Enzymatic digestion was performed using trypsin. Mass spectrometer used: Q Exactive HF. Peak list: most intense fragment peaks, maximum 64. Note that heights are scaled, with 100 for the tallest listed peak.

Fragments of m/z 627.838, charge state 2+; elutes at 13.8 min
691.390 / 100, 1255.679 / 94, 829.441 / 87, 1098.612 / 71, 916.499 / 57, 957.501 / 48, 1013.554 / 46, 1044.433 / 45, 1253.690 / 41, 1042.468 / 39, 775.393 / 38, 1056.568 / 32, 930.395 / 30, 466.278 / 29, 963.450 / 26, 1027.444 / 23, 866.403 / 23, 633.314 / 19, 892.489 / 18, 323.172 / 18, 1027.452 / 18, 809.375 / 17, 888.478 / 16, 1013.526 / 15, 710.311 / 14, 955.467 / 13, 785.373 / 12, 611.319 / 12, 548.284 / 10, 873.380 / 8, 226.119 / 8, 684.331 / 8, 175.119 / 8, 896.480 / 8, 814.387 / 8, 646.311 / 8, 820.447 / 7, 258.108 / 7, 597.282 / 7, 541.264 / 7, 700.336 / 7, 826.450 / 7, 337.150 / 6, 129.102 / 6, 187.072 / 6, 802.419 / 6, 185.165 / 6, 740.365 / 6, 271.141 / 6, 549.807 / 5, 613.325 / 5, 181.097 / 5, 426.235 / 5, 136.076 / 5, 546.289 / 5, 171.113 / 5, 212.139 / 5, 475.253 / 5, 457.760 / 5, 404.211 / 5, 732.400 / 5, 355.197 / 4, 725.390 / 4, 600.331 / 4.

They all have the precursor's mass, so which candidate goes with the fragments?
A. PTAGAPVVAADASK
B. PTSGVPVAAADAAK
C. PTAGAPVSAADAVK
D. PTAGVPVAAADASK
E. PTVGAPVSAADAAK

Answer: E
The matched b and y ions number 1 for A, 4 for B, 1 for C, 5 for D and 10 for E.

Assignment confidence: 99%
Annotation:
- 829.441: y9
- 957.501: y11
- 1056.568: y12
- 633.314: y7
- 226.119: int(GAP)
- 258.108: int(AAD)
- 541.264: int(PVSAAD)
- 129.102: y1-H2O
- 181.097: b2-H2O
- 426.235: b5
- 546.289: y6
- 171.113: a2
- 475.253: y5
- 404.211: y4
- 732.400: y8
- 355.197: b4